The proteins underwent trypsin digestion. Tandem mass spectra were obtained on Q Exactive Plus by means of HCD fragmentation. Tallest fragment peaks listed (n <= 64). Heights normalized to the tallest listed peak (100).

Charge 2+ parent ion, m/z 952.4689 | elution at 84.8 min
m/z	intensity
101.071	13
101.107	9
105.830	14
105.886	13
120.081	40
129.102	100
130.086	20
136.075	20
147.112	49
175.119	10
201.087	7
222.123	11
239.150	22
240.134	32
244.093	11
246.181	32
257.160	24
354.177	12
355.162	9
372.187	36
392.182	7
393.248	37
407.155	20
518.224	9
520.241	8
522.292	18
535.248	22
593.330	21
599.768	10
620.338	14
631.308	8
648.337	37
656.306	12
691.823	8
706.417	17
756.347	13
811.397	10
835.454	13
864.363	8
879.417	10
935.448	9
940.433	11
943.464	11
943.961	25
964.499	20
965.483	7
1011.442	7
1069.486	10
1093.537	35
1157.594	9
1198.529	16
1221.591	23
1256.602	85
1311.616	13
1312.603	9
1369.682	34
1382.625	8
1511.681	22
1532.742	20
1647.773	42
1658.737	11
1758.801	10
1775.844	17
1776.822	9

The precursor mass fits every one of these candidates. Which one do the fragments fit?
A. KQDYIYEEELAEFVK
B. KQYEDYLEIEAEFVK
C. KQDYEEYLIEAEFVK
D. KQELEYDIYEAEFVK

The answer is A. Match counts for b and y ions: 31 for A, 21 for B, 22 for C and 16 for D.

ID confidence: high
Explained peaks:
129.102: y1-H2O
1256.602: y10
147.112: y1
1647.773: y13
120.081: immonium F
393.248: y3
648.337: b5
372.187: b3
1093.537: y9
1369.682: y11
240.134: b2-NH3
246.181: y2
943.961: parent-NH3 2+
257.160: b2
239.150: b2-H2O
1511.681: b12
535.248: b4
593.330: y5
130.086: y1-NH3
407.155: int. QDY
136.075: immonium Y
964.499: y8
1532.742: y12
522.292: y4
706.417: y6
1775.844: y14
1198.529: b9
620.338: a5
101.071: immonium Q
1311.616: b10
835.454: y7
756.347: b12 2+
354.177: b3-H2O
656.306: b10 2+
943.464: parent-H2O 2+
244.093: int. QD
940.433: b7
1658.737: b13
599.768: b9 2+
1069.486: b8
811.397: b6
879.417: b14 2+
1758.801: y14-NH3
355.162: b3-NH3
518.224: b4-NH3
101.107: a1
691.823: b11 2+
631.308: b5-NH3
1382.625: b11
520.241: int. QDYI
201.087: int. AE
392.182: int. DYI